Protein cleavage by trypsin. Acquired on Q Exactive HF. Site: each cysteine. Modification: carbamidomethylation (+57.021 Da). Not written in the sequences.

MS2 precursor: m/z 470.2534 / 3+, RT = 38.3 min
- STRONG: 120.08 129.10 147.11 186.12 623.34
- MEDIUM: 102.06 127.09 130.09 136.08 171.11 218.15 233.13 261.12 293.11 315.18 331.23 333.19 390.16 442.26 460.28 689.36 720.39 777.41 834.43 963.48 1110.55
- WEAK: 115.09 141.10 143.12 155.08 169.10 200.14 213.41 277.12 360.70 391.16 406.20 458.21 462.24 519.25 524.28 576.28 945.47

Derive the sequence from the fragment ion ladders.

The precursor ion at m/z 470.2534 carries charge 3+, so its neutral mass is 1407.738 Da.

In the y series, reading runs from the C-terminus and begins at water plus a proton (19.018):
y1 147.11: +128.09 = K
y2 218.15: +71.04 = A
y3 331.23: +113.08 = L/I
y4 460.28: +129.05 = E
y5 623.34: +163.06 = Y
y6 720.39: +97.05 = P
y7 777.41: +57.02 = G
y8 834.43: +57.02 = G
y9 963.48: +129.05 = E
y10 1110.55: +147.07 = F
From the end of the y ladder to the whole peptide (MH+): 298.20 = unidentified residues

With a proton (1.007) as the starting point, the b ladder from the N-terminus reads:
b2 171.11: +170.10 = perhaps A + V, or G + L/I (order unknown)
b(n) 689.36: +518.25 = unidentified residues

b 171.11 plus y 1110.55 differs from the neutral mass plus two protons by 128.09 = K

What the steps support is [170.10]KFEGGPYELAK; they leave the rest open. Any L could be I.

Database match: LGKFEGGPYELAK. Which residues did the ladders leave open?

170.10 Da is LG, whose residues add up to 170.106.
Whole peptide: calculated 1407.740 Da, measured 1407.738.

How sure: 99%
Peak labels:
- y1, 147.11
- y2, 218.15
- y3, 331.23
- y4, 460.28
- y5, 623.34
- y6, 720.39
- y6^2, 360.70
- y7, 777.41
- y8, 834.43
- y9, 963.48
- y10, 1110.55
- b2, 171.11
- b7, 689.36
- y1-H2O, 129.10
- y1-NH3, 130.09
- y2-H2O, 200.14
- y4-H2O, 442.26
- y9-H2O, 945.47
- b3-H2O^2, 141.10
- a2, 143.12
- int GP-CO, 127.09
- int GP, 155.08
- int GK, 186.12
- int PY-CO, 233.13
- int PY, 261.12
- int FE, 277.12
- int YE, 293.11
- int GKF, 333.19
- int PYE, 390.16
- int FEGG, 391.16
- int YEL, 406.20
- Imm-E, 102.06
- Imm-F, 120.08
- Imm-Y, 136.08